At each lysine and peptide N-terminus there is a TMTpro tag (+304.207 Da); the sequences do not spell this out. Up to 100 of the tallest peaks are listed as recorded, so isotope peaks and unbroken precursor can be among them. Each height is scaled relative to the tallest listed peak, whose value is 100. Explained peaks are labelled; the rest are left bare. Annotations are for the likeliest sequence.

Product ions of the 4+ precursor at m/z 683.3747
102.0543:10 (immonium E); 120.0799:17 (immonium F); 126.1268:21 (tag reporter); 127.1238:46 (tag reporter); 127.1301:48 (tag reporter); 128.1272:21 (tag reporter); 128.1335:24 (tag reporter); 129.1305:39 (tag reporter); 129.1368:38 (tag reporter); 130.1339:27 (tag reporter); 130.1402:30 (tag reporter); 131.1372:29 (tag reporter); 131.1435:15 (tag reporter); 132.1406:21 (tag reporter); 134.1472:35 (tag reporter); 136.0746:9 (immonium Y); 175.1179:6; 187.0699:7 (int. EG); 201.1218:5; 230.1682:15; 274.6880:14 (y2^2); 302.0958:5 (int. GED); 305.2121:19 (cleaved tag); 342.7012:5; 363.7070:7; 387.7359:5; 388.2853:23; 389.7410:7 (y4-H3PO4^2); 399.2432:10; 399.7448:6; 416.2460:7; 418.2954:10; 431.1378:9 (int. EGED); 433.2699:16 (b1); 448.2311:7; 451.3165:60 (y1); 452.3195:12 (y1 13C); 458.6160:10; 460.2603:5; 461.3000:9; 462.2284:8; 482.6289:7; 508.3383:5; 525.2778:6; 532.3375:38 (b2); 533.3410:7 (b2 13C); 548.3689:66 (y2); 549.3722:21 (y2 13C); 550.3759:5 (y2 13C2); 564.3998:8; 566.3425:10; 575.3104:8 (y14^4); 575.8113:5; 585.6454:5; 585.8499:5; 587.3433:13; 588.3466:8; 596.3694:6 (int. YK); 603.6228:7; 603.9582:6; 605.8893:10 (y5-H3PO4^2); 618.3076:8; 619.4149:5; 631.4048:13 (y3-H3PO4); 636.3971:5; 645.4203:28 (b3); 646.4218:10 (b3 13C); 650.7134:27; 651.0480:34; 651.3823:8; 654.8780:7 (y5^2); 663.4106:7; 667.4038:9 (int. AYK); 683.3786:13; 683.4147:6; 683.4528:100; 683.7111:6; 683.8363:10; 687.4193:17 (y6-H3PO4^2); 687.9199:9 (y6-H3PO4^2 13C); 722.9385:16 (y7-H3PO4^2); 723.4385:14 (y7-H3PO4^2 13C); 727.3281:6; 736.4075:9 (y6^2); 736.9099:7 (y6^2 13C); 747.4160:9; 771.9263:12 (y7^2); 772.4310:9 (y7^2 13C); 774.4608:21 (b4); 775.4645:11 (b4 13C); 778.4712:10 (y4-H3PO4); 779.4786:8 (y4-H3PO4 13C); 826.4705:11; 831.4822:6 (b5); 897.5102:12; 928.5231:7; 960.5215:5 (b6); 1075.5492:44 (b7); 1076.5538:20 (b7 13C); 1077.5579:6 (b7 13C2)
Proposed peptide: QVLEGEDIAYKFT[+79.9663]PK
Confidence in the match: 0.99
Competing matches: none in contention
Molecular formula: C104[13C]21H200N21[15N]6O37P; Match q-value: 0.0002; Measured neutral mass: 2729.470 Da

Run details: Experimental condition: fraction: 5. Peptides were generated by digestion with trypsin. Peptide fragmentation: HCD.